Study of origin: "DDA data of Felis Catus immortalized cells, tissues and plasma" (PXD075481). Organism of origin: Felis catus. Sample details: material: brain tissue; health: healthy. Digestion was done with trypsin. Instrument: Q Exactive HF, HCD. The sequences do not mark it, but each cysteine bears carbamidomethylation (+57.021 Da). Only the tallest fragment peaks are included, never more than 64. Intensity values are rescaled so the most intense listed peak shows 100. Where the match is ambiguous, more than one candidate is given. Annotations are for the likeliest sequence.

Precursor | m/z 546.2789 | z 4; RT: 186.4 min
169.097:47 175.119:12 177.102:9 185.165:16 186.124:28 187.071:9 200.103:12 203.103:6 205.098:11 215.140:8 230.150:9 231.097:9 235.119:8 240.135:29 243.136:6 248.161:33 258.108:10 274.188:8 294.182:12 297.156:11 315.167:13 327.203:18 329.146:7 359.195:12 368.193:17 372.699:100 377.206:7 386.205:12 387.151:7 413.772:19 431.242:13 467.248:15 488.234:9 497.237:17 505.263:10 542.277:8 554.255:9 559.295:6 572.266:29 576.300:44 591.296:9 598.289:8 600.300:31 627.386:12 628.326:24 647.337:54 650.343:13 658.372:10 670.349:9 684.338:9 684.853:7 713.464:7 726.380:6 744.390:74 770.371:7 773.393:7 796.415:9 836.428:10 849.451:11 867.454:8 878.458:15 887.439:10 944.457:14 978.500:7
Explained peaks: y(7)++ 372.70, y(7)+ 744.39, y(6)+ 647.34, b(2)-NH3+ 169.10, y(5)+ 576.30, y(2)+ 248.16, b(12)++ 600.30, b(6)+ 572.27, internal APA 240.14, b(2)+ 186.12, internal PTK 327.20, internal PAAQE 497.24, b(4)-H2O+ 368.19, b(3)+ 315.17, y(3)-H2O+ 359.20, b(4)+ 386.21, internal AQ 200.10, b(3)-H2O+ 297.16, y(4)+ 505.26, internal QE 258.11, b(6)-H2O+ 554.26, internal TE 231.10, b(12)-H2O++ 591.30, y(2)-H2O+ 230.15, internal GE 187.07, y(4)-NH3+ 488.23, internal PAAQET 598.29, y(3)+ 377.21, internal AQE 329.15, internal EAGE 387.15, b(8)+ 770.37, y(7)-H2O+ 726.38, internal TE-CO 203.10
Assignment: GKEAGEPTKTEAPAAPAAQETK (confident, 99%)
Precursor mass error: -2.2 ppm
Explained intensity: 68%
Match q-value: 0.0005
Protein: Brain abundant membrane attached signal protein 1 (BASP1, A0ABI7YMM6)
Protein positions: 157-178
Taxon: Felis catus
Order not shown by the fragments: G1-K2, G5-E6, P7-T8, K9-A12, P13-A15, T21-K22